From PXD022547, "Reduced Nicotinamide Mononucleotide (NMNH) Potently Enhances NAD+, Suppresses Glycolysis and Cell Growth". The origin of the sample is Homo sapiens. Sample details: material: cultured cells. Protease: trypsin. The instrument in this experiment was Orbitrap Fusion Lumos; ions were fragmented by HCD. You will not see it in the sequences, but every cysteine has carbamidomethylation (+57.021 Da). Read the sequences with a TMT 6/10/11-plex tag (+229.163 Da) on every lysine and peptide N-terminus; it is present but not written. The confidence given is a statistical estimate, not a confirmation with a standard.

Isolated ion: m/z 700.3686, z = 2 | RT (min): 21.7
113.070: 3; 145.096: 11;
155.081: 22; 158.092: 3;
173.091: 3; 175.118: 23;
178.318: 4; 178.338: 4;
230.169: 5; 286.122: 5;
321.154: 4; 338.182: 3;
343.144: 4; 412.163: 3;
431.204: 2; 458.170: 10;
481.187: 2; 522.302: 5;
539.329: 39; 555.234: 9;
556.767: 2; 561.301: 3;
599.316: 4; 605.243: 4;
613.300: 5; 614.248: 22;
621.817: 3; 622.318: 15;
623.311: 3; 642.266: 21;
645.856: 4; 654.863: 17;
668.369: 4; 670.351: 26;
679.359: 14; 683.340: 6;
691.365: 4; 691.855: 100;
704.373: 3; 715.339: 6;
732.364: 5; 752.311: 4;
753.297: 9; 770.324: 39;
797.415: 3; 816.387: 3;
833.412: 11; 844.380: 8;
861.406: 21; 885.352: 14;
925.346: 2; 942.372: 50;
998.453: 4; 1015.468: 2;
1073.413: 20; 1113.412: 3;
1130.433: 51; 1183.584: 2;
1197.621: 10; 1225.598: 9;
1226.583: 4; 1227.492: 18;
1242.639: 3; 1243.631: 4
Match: GCREEPGPLR
Est. probability: 0.99
Modifications: only the fixed ones
Formula: C55[13C]4H99N18[15N]O18S
Monoisotopic mass: 1398.7241 Da
Share of listed intensity explained: 37%
Cleavages seen: 6 of 9
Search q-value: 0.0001
Peaks accounted for:
y1 175.118
y5 539.329
y6 668.369
y7 797.415
b4 732.364
b5 861.406
b5^2 431.204
b7 1015.468
b8^2 556.767
b9 1225.598
b9^2 613.300
y1-17 158.092
y5-17 522.302
b4-17 715.339
b5-17 844.380
b7-17 998.453
a5 833.412
a9 1197.621
prec-18^2 691.365
prec-17^2 691.855
cleaved tag 230.169